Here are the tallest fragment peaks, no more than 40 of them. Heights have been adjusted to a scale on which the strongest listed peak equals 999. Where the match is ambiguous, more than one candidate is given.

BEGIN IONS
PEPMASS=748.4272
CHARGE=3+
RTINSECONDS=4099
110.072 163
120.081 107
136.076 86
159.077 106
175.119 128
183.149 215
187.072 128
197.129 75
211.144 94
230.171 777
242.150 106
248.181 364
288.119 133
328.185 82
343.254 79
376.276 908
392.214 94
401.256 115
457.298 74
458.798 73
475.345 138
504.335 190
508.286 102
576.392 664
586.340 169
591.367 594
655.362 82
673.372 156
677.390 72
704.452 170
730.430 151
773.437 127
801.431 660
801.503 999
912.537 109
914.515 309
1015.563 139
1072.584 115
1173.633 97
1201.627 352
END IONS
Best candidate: [+229.1629]-INESQLTGELQPLSQK[+229.1629]
Probability: 0.99
Formula: C92[13C]8H169N23[15N]2O32
Monoisotopic mass: 2242.2575 Da
Mass error: +1.0 ppm
Observed mass: 2242.260 Da
Assigned peaks:
159.08,int. TG
183.15,int. PL-CO
187.07,int. GE
211.14,int. PL
230.17,tag ion
242.15,int. QL
288.12,int. TGE
343.25,b1
376.28,y1
401.26,y5^2+
457.30,b2
504.34,y2
586.34,b3
591.37,y3
655.36,b4-H2O
673.37,b4
704.45,y4
773.44,a5
801.43,b5
801.50,y5
912.54,y6-NH3
914.52,b6
1015.56,b7
1072.58,b8
1173.63,a9
1201.63,b9

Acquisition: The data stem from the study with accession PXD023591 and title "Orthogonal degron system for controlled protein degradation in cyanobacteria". The analysed material came from Synechococcus elongatus PCC 7942 = FACHB-805. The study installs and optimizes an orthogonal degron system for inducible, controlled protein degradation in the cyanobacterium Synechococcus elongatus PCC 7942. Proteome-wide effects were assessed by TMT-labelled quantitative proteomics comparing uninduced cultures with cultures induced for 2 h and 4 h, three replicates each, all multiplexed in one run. Sample details: strain: PCC 7942; method: TMT labelling, nanoLC-MS/MS Q Exactive HF-X, HCD DDA; mixed conditions: uninduced, 2 h induced, 4 h induced degron system (3 replicates each). enzyme=trypsin.